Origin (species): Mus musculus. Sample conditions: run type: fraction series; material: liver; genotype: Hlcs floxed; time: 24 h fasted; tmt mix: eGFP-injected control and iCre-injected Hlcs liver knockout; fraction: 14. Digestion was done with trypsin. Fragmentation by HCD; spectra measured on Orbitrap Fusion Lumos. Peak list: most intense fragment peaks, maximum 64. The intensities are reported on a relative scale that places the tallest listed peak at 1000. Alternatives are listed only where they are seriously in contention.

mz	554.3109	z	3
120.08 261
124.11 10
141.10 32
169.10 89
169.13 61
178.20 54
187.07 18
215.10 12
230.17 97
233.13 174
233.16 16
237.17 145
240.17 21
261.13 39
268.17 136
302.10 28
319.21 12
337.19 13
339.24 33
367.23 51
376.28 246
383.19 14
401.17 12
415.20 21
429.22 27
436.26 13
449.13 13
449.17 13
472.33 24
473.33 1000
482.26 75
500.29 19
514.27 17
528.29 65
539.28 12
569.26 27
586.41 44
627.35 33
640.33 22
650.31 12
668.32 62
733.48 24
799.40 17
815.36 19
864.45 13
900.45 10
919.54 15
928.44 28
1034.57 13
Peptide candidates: {"M(ox)IPAVVDGEFLPK(tmt)": 0.99}
PTMs: oxidation on M1 and a TMT 6/10/11-plex tag on K13; Elemental formula: C74[13C]4H126N15[15N]O21S; Mass error: -0.0 ppm; Matched intensity: 86%; Backbone bonds with an ion: 10 of 12; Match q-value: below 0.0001; Taxon: Mus musculus; Neutral mass: 1659.911 Da
Assigned peaks:
mz,ion
473.33,y2
120.08,immonium F
376.28,y1
233.13,a2
237.17,y2^2
268.17,internal PAV
230.17,cleaved tag
169.10,internal PA
482.26,internal PAVVD
528.29,b5
367.23,internal PAVV
586.41,y3
261.13,b2
627.35,b6
141.10,internal PA-28
928.44,b9
302.10,internal DGE
429.22,b4
733.48,y4
500.29,a5
187.07,internal GE
799.40,b8
919.54,y6
1034.57,y7
449.17,internal DGEF
864.45,b9-64
215.10,internal VD
539.28,internal PAVVDG
401.17,internal VDGE
900.45,a9